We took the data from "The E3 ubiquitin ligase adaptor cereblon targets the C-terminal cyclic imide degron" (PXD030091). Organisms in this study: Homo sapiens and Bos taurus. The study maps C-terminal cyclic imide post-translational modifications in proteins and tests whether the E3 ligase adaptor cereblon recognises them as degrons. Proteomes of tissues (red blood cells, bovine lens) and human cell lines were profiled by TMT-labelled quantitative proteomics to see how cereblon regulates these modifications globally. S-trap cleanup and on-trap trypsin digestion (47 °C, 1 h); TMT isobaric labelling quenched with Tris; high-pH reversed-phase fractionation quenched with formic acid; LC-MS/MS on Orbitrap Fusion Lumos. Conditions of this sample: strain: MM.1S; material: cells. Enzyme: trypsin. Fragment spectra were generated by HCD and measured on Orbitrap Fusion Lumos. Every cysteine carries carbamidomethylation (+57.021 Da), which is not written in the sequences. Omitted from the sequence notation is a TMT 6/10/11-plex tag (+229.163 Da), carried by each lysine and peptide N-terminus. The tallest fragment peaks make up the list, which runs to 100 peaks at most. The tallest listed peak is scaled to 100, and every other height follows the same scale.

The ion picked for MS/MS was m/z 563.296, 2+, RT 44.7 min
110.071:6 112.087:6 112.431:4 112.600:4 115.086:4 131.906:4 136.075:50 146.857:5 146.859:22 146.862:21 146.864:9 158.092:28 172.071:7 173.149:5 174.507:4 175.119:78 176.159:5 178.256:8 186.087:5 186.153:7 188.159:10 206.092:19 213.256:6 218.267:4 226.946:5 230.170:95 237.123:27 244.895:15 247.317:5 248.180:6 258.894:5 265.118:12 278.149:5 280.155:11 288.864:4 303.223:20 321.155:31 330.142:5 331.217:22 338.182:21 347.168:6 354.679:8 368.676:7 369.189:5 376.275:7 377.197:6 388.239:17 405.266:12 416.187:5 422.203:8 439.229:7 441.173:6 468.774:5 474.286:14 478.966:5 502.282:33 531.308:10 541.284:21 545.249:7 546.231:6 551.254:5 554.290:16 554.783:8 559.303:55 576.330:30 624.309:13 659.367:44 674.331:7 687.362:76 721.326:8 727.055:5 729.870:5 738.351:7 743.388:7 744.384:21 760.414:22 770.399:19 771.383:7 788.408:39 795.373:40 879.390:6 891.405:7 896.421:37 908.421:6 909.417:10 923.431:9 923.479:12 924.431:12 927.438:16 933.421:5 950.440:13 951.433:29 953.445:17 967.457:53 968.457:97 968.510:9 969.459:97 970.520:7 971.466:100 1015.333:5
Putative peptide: TGNGQTYR
Est. probability: 99%
Formula: C44[13C]4H77N14[15N]O16 | Calculated mass: 1124.5777 Da | Intensity explained: 45% | Bonds covered: 7 of 7 | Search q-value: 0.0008 | Protein: Plasminogen (PLG, P06868) | Neutral mass: 1124.577 Da
Identified fragments: 112.087: imm. R-NH3; 136.075: imm. Y; 158.092: y1-NH3; 175.119: y1; 230.170: intact tag; 303.223: a1; 321.155: y2-NH3; 331.217: b1; 338.182: y2; 388.239: b2; 422.203: y3-NH3; 439.229: y3; 474.286: a3; 502.282: b3; 531.308: a4; 554.290: parent-H2O(2+); 554.783: parent-NH3(2+); 559.303: b4; 624.309: y5; 659.367: a5; 687.362: b5; 721.326: y6-NH3; 738.351: y6; 760.414: a6; 770.399: b6-H2O; 771.383: b6-NH3; 788.408: b6; 795.373: y7